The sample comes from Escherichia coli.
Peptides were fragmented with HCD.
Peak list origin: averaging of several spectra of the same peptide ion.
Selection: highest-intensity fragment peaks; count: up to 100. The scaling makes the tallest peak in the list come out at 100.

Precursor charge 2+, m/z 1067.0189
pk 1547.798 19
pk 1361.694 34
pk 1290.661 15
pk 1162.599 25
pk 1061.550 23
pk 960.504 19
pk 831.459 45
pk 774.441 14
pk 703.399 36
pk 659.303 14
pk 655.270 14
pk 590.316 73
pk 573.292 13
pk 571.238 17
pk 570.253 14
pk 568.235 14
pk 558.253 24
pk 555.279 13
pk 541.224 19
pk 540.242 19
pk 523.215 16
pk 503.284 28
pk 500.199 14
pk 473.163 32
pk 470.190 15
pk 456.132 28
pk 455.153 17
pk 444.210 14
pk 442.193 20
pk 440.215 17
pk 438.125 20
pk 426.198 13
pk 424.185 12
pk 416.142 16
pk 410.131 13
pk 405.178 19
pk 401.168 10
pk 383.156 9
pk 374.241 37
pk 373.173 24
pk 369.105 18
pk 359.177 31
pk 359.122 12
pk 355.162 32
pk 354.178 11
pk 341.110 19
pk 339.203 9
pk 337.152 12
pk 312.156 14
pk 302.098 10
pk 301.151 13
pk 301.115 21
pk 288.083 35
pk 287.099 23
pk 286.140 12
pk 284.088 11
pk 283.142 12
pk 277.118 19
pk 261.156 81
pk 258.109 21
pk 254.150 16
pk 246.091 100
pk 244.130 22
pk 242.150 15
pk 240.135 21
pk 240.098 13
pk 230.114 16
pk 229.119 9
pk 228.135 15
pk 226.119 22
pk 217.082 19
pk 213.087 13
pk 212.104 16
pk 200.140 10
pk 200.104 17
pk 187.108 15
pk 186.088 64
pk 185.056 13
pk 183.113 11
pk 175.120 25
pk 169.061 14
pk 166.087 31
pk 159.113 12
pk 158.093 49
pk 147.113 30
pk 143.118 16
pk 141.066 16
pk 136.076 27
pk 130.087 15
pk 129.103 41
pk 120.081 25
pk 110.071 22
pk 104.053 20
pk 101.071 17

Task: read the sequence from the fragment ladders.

Precursor neutral mass is 2132.023 Da (m/z 1067.0189, charge state 2+).

Stepping through the y ions from the C-terminus, beginning from water plus a proton (19.018):
y1 147.113: +128.095 = K
y2 261.156: +114.043 = N
y3 374.241: +113.085 = L/I
y4 503.284: +129.043 = E
y5 590.316: +87.032 = S
y6 703.399: +113.083 = L/I
y7 774.441: +71.042 = A
y8 831.459: +57.018 = G
y9 960.504: +129.045 = E
y10 1061.550: +101.046 = T
y11 1162.599: +101.049 = T
y12 1290.661: +128.062 = Q
y13 1361.694: +71.033 = A
y15 1547.798: +186.104 = a gap, perhaps S + V
Whole peptide (MH+) minus the last y ion: 585.23 = an unread stretch

Here is the b series, read from the N-terminus and starting from a proton (1.007):
b2 186.088: +185.081 = a gap, perhaps A + N, or G + Q
b3 301.115: +115.027 = maybe D
b4 416.142: +115.027 = D
b5 473.163: +57.021 = G

Across the two ladders, b 473.163 to the complement of y 1547.798: 113.08 = L/I

From these steps alone: <gap 185.081><gap 115.027>DGL<gap 186.104>AQTTEGALSELNK. Leu and Ile weigh the same, so both are written L.

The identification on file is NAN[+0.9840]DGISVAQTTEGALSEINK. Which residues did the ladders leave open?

NA weighs 185.080, for the gap of 185.081.
N[+0.9840] weighs 115.027, for the gap of 115.027.
SV weighs 186.100, for the gap of 186.104.
The whole peptide comes to 2132.023 Da, against 2132.023 measured.

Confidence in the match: 95%
Fragment ions:
147.113 → y1
261.156 → y2
374.241 → y3
503.284 → y4
590.316 → y5
703.399 → y6
774.441 → y7
831.459 → y8
960.504 → y9
1061.550 → y10
1162.599 → y11
1290.661 → y12
1361.694 → y13
1547.798 → y15
186.088 → b2
301.115 → b3
416.142 → b4
473.163 → b5
129.103 → y1-H2O
130.087 → y1-NH3
244.130 → y2-NH3
573.292 → y5-NH3
169.061 → b2-NH3
284.088 → b3-NH3
455.153 → b5-H2O
568.235 → b6-H2O
655.270 → b7-H2O
158.093 → a2
240.098 → internal-EGA-H2O
242.150 → internal-GAL
258.109 → internal-EGA
283.142 → internal-AQT-H2O
286.140 → internal-DGI
288.083 → internal-N[+0.9840]DG
301.151 → internal-AQT
302.098 → internal-AN[+0.9840]D
359.122 → internal-AN[+0.9840]DG
373.173 → internal-DGIS
401.168 → internal-N[+0.9840]DGI
444.210 → internal-SEIN
101.071 → imm. Q